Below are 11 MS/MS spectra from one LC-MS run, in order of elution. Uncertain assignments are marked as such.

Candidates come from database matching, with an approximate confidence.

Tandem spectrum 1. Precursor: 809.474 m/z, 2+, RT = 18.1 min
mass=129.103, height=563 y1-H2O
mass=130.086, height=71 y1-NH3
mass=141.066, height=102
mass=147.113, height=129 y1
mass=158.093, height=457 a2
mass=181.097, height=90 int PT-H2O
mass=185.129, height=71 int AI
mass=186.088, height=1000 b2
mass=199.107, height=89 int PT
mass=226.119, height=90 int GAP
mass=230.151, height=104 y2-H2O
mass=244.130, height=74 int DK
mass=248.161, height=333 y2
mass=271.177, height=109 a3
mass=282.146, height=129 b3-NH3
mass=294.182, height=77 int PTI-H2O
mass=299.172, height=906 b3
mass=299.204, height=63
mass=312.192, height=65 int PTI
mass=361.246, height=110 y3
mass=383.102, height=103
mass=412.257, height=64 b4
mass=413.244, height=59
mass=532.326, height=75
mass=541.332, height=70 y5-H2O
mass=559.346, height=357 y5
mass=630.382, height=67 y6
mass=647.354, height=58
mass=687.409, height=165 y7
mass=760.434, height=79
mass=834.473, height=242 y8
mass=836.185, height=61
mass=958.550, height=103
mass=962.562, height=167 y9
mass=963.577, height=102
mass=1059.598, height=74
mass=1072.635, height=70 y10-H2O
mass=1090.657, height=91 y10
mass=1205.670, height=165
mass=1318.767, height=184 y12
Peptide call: NAILDKKFGAPTITK selected as M+1
Confidence: high, 99%
Monoisotopic mass: 1615.9297 Da

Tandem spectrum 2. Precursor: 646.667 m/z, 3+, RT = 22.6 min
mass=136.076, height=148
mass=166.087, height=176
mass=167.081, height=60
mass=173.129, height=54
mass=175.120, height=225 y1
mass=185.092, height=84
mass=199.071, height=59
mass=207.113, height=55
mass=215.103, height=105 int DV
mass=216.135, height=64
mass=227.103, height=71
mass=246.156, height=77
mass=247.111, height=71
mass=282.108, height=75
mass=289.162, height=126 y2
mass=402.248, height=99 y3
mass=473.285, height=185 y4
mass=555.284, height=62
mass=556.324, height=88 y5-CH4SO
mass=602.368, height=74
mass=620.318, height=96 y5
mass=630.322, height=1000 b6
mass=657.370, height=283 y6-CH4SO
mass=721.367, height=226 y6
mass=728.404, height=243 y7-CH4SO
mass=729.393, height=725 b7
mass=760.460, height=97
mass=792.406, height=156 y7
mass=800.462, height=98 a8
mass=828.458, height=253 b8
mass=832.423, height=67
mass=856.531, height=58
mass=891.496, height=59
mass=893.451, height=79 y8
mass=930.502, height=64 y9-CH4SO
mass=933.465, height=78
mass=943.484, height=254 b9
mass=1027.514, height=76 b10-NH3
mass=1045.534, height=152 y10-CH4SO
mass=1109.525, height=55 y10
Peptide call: RLSGTDVVDTTATM(ox)ALNR selected as M+1
Confidence: high, 99%
Monoisotopic mass: 1935.9684 Da

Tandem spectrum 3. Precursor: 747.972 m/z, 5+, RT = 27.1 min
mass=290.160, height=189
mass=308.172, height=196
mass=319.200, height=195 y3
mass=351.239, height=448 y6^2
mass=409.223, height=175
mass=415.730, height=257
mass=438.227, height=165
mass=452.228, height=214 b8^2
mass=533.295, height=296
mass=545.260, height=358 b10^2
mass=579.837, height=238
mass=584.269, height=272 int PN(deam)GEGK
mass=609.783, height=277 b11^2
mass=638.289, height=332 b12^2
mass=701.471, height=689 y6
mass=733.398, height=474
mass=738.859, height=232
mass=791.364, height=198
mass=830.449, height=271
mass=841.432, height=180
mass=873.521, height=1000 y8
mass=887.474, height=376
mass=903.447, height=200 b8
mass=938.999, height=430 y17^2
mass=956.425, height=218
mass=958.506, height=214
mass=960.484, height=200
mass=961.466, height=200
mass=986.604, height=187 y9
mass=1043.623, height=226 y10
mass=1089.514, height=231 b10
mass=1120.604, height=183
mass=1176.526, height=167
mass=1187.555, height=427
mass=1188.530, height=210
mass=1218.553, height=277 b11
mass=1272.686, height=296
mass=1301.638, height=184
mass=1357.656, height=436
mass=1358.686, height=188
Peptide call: KHNHTDGLGEEGPN(deam)GEGKPVNFFDNGIGDIRITAK selected as M+1
Confidence: medium, 70%
Also possible: KHNHTDGLGEEGPNGEGKPVNFFDN(deam)GIGDIRITAK selected as M+1 - very low, 10%; KHNHTDGLGEEGPNGEGKPVNFFDNGIGDIRITAK selected as M+2 - very low, 5%
Deamidation and a 13C precursor both add about 1 Da.

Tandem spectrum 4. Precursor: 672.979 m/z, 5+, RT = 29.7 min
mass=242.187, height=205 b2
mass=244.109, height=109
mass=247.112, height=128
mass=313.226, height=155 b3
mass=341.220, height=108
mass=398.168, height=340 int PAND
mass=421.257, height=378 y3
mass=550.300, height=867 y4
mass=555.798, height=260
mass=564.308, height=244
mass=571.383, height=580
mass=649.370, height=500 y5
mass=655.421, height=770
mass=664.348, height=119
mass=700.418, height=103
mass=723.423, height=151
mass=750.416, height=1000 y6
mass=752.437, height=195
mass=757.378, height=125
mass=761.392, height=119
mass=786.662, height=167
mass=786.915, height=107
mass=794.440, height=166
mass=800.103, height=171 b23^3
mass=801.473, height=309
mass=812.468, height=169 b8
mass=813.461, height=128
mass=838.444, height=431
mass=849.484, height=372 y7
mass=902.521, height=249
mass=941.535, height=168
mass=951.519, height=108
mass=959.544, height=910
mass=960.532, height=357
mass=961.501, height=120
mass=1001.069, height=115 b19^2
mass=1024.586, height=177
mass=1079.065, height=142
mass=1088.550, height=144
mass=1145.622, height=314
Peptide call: IKAINGNTIVLAQGLKNDHPANDIVTVEFVR selected as M+1
Confidence: fairly high, 85%
Monoisotopic mass: 3358.8361 Da

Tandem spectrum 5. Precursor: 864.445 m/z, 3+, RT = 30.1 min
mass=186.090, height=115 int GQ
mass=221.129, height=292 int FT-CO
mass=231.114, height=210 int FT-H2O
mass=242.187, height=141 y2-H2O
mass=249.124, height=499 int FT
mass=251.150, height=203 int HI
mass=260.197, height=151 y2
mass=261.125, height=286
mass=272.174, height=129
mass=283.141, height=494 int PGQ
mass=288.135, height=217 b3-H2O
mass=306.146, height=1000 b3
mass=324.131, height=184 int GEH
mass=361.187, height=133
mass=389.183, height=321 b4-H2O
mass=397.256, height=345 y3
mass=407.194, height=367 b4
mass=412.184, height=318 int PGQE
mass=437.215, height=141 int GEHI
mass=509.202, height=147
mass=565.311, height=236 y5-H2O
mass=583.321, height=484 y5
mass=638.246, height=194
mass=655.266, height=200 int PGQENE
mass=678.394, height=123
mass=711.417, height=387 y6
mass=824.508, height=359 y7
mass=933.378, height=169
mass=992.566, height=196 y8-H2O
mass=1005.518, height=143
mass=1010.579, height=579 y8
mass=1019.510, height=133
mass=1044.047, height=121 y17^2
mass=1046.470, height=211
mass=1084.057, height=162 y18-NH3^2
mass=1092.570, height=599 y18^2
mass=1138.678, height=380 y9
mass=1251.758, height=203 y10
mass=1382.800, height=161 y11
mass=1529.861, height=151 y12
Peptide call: TGFTPGQENEFMIKWLKGEHIK selected as M+1
Confidence: high, 98%
Monoisotopic mass: 2589.3050 Da

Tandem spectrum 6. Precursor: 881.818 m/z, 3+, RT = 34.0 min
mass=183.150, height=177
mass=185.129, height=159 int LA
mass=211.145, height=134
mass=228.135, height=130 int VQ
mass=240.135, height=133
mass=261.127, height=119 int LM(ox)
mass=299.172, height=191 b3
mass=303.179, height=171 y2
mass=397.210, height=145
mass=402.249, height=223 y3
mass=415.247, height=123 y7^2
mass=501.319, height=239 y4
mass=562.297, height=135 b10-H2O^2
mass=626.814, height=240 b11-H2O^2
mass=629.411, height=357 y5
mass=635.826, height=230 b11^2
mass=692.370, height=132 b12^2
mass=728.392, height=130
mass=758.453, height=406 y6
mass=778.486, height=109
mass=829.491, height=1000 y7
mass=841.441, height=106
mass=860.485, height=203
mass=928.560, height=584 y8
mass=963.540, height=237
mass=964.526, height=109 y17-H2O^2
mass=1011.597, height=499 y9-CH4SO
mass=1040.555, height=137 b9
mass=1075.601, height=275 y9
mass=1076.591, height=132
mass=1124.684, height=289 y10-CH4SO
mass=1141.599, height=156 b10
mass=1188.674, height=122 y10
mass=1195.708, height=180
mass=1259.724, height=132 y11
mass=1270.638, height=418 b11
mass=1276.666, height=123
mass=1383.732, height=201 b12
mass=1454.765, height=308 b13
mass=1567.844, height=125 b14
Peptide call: AVQEIRNQTTELALM(ox)VAEKVVQR selected as M+1
Confidence: high, 99%
Monoisotopic mass: 2641.4221 Da

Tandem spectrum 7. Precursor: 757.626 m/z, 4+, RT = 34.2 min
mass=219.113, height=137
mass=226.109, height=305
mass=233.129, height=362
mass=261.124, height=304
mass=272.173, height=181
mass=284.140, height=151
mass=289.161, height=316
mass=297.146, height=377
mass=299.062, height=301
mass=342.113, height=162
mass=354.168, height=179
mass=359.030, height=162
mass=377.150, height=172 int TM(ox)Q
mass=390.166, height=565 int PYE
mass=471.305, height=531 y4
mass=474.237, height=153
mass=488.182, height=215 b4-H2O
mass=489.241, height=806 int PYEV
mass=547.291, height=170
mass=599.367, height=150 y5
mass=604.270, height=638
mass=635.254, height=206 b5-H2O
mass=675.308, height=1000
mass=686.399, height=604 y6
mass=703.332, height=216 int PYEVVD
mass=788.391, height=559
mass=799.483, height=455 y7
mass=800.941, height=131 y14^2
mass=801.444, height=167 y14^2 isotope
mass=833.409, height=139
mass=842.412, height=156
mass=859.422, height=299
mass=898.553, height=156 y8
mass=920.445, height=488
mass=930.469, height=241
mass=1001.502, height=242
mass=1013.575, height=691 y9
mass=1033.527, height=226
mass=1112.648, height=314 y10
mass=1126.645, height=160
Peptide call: ETM(ox)QFFDKYGYPYEVVDVLSQPAKR selected as M+1
Confidence: fairly high, 90%
Monoisotopic mass: 3025.4532 Da

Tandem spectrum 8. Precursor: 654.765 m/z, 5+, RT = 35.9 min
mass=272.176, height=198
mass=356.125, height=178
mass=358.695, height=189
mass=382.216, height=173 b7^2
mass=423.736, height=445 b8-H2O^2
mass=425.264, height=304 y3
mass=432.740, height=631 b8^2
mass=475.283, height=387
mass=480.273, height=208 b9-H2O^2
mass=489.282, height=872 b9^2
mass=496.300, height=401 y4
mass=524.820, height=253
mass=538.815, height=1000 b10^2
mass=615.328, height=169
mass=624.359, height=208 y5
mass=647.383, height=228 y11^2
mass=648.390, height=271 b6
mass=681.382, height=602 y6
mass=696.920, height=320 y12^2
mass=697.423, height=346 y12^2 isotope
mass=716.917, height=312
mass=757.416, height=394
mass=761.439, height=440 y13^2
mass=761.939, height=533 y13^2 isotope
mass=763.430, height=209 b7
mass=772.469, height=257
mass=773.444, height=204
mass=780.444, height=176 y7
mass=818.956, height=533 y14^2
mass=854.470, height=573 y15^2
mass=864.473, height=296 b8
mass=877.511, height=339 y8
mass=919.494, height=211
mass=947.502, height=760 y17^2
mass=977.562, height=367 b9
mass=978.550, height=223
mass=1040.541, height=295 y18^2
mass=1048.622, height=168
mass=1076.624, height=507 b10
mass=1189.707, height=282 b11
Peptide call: IGAIRHDTLVIWGEADEVFRLPVGQALHR selected as M+1
Confidence: high, 99%
Monoisotopic mass: 3267.7629 Da

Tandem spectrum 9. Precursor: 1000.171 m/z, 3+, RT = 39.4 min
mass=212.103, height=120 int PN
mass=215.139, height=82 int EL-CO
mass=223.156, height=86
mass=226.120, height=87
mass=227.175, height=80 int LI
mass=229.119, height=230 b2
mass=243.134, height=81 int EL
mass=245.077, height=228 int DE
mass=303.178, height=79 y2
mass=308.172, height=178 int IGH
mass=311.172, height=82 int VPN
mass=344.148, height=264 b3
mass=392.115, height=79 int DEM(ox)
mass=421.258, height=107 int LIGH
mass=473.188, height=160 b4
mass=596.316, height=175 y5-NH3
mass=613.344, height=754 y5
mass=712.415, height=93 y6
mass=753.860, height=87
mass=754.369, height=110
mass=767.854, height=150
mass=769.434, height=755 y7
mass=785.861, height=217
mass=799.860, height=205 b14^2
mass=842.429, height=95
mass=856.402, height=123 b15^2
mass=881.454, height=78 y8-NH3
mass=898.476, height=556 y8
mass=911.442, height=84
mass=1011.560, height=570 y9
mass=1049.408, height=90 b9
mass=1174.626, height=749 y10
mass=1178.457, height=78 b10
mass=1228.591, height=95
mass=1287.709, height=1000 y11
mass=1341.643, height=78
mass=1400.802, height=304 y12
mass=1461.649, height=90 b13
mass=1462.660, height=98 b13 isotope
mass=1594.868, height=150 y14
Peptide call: (fo)-SIDEM(ox)KDADELIGHILYLEGVPNVQR
Confidence: fairly high, 85%
Monoisotopic mass: 2997.4754 Da

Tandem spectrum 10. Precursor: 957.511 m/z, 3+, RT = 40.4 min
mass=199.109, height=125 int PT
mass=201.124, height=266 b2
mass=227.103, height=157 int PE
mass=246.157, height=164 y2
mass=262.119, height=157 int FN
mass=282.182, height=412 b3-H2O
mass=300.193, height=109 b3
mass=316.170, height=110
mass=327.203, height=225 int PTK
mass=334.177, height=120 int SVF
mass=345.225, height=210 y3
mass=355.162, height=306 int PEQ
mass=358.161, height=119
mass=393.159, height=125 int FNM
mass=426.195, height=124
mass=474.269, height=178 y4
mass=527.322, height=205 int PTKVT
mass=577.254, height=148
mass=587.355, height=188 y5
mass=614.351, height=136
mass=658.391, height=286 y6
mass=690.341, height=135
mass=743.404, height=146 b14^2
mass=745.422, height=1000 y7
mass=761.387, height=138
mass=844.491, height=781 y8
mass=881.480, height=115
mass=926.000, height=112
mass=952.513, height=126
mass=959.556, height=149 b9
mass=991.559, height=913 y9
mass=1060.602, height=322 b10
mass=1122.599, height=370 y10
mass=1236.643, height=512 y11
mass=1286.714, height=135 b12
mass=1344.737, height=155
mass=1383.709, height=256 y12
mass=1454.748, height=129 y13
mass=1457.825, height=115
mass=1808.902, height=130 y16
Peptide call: ISVFSPTKVTPEQAFNMFVSALEVAR selected as M+2
Confidence: high, 99%
Monoisotopic mass: 2867.4892 Da

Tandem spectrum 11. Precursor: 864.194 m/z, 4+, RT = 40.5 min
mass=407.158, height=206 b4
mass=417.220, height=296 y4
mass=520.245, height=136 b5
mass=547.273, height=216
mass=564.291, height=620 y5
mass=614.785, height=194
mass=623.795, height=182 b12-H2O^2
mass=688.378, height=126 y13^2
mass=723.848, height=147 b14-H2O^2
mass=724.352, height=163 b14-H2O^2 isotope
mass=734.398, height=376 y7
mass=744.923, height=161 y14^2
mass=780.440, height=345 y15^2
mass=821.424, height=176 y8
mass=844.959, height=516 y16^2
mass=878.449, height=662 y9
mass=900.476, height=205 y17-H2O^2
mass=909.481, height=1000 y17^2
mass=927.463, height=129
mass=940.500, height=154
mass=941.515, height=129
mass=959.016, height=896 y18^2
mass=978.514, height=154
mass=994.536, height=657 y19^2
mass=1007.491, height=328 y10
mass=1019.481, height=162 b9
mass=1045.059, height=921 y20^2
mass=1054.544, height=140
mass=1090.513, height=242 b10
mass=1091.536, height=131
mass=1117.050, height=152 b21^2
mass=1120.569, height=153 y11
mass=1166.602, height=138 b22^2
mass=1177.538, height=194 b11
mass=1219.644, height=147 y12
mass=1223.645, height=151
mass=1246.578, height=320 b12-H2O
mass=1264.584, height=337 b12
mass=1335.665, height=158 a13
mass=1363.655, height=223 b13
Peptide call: AGYDLLDRDASSVTAVEEAIRVLEGSGLFNAGR selected as M+2
Confidence: high, 99%
Monoisotopic mass: 3450.7379 Da

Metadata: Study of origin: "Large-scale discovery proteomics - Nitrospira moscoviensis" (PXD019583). The sample is from Nitrospira moscoviensis. Soluble proteins: bead/sonication lysis, TCA precipitation, urea, DTT/IAM, trypsin, high pH RP fractionation (8 fractions). Membranes: French press, ultracentrifugation, DDM solubilisation, LysC/trypsin/chymotrypsin digests, Oasis HLB. Nano-LC DDA on Q Exactive Plus, duplicate injections. Sample details: strain: M-1; genome: NZ_CP011801.1; material: cells; medium: NOB mineral salts medium with nitrite; setting: membrane bioreactor, steady state; extract: membrane protein fraction (DDM solubilised). Proteolysis: trypsin.